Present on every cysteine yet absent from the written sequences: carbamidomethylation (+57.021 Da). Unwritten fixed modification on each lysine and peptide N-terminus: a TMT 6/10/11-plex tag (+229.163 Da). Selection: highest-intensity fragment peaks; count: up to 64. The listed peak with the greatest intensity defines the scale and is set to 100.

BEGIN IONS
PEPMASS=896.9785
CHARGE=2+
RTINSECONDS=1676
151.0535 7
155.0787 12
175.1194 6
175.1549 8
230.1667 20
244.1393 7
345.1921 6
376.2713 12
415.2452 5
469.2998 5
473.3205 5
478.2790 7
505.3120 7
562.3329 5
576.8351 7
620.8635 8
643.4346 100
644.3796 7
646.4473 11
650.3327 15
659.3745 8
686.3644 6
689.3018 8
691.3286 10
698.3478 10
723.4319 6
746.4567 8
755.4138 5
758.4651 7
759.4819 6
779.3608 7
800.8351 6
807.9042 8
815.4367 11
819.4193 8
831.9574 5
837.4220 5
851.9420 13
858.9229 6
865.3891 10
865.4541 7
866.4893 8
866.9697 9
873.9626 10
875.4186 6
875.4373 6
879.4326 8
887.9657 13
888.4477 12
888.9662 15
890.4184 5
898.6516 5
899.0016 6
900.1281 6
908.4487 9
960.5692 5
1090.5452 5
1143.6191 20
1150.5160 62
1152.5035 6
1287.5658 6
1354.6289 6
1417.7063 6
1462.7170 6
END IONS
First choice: FTGDEQQDPGIK
Probability: 90%
Modifications: only the fixed ones
Bonds covered: 5 of 11
Neutral mass: 1791.942 Da
Peak identities:
376.27 → y1
643.43 → y4
758.47 → y5
1143.62 → y8
478.28 → b2
650.33 → b4
1150.52 → b8
1417.71 → b11
890.42 → b6-17
1287.57 → b10-17
887.97 → p-18^2
888.45 → p-17^2

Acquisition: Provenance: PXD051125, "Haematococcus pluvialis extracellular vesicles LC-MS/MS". The study profiles the proteins of extracellular vesicles isolated from the culture medium of the microalga Haematococcus pluvialis at three growth stages (green vegetative motile, green nonmotile, red nonmotile cyst), grown under high light and sodium acetate stress. Two biological replicates per stage were TMT-labelled, pooled, and fractionated by HPLC before LC-MS/MS. The peptides result from digestion with trypsin.